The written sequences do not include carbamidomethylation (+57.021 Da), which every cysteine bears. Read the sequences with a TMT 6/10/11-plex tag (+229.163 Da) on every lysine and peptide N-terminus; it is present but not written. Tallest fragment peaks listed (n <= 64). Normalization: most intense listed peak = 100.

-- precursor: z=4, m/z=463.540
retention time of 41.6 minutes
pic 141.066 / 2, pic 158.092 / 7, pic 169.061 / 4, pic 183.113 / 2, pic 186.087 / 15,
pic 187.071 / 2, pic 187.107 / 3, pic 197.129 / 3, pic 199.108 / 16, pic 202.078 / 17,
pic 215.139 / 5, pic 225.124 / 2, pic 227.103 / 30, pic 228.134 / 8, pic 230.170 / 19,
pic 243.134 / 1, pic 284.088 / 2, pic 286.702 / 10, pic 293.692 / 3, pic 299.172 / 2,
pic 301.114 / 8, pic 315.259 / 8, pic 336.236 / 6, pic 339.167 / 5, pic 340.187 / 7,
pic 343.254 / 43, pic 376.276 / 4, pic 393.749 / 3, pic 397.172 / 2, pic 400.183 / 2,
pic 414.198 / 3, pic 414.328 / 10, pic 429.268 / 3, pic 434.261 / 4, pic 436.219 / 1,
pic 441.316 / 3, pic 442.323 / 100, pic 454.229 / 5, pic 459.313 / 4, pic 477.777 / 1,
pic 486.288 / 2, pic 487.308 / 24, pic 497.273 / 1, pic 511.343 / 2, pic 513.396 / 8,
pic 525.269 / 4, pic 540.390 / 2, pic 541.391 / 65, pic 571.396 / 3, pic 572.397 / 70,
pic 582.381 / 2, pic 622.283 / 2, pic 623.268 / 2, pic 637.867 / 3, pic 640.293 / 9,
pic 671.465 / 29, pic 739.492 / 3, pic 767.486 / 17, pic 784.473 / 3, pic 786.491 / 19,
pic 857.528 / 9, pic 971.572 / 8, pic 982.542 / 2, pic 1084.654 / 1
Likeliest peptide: LVVPEINADVLT(-h2o)K
Match probability: 90%
Molecular formula: C80[13C]8H149N17[15N]2O23; Explained intensity: 86%; Bond coverage: 11 of 12; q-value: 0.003; Residues whose order the peaks leave open: P4-E5
Annotated peaks: {"376.276": "y1", "459.313": "y2", "572.397": "y3", "286.702": "y3²⁺", "671.465": "y4", "336.236": "y4²⁺", "786.491": "y5", "393.749": "y5²⁺", "857.528": "y6", "429.268": "y6²⁺", "971.572": "y7", "486.288": "y7²⁺", "1084.654": "y8", "343.254": "b1", "442.323": "b2", "541.391": "b3", "767.486": "b5", "477.777": "y7-NH3²⁺", "315.259": "a1", "414.328": "a2", "513.396": "a3", "739.492": "a5", "158.092": "internal-NA-CO", "186.087": "internal-NA", "187.071": "internal-AD", "197.129": "internal-VP", "199.108": "internal-PE-CO", "215.139": "internal-EI-CO", "225.124": "internal-EI-H2O", "227.103": "internal-PE", "228.134": "internal-IN", "243.134": "internal-EI", "299.172": "internal-INA", "301.114": "internal-NAD", "340.187": "internal-PEI", "400.183": "internal-NADV", "414.198": "internal-INAD", "454.229": "internal-PEIN", "525.269": "internal-PEINA", "640.293": "internal-PEINAD", "230.170": "intact tag"}

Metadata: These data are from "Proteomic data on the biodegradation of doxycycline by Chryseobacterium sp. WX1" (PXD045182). Sample origin: Chryseobacterium sp. P567. The sample: strain: WX1; material: cells; time: 24 h; medium: doxycycline degradation medium. Cleaved with trypsin. Recorded with HCD fragmentation (instrument: Orbitrap Exploris 480).